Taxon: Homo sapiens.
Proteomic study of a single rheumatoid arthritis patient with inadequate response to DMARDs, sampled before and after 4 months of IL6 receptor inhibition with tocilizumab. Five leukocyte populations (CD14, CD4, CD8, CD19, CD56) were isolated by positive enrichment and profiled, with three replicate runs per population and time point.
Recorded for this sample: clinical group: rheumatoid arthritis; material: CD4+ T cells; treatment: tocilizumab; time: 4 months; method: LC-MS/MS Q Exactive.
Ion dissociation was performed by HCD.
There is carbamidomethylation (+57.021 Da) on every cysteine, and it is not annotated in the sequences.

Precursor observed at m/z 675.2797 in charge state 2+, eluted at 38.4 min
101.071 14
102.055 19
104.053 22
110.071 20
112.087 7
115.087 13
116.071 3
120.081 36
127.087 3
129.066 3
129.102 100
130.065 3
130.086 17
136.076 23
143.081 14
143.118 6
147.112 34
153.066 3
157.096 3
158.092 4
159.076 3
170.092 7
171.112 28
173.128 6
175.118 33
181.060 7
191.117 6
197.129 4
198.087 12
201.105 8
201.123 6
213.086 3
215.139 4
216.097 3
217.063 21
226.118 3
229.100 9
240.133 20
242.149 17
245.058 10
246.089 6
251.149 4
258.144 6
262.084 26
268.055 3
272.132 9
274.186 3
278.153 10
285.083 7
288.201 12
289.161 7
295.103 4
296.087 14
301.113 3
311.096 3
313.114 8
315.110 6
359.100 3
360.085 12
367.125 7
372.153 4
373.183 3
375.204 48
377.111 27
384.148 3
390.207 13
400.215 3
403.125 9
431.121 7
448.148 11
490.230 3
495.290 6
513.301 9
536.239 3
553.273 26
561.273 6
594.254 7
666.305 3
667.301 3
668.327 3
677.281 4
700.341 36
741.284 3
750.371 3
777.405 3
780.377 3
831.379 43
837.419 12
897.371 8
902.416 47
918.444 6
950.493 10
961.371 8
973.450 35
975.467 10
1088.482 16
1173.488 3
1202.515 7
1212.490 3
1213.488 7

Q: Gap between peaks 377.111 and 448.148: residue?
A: The step is 71.037; alanine (A) has residue mass 71.037 and matches it.

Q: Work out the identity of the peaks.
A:
175.118  y1
289.161  y2
390.207  y3
553.273  y4
700.341  y5
831.379  y6
902.416  y7
973.450  y8
1088.482  y9
1202.515  y10
262.084  b2
377.111  b3
448.148  b4
158.092  y1-NH3
272.132  y2-NH3
373.183  y3-NH3
198.087  b2-CH4SO
245.058  b2-NH3
313.114  b3-CH4SO
359.100  b3-H2O
360.085  b3-NH3
384.148  b4-CH4SO
431.121  b4-NH3
301.113  int NDA
372.153  int NDAA
104.053  M immonium
112.087  R-NH3 immonium
120.081  F immonium
136.076  Y immonium

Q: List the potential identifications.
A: M[Oxidation]NDAAMFYTNR
Chance of being right: 0.99

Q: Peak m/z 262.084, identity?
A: mz=262.084; ion=b2; description=the first 2 residues (MN), charge 1+

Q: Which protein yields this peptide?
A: Adenylyl cyclase-associated protein 1 (CAP1, Q01518), residues 157 to 167.

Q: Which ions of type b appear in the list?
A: b2, b3 and b4.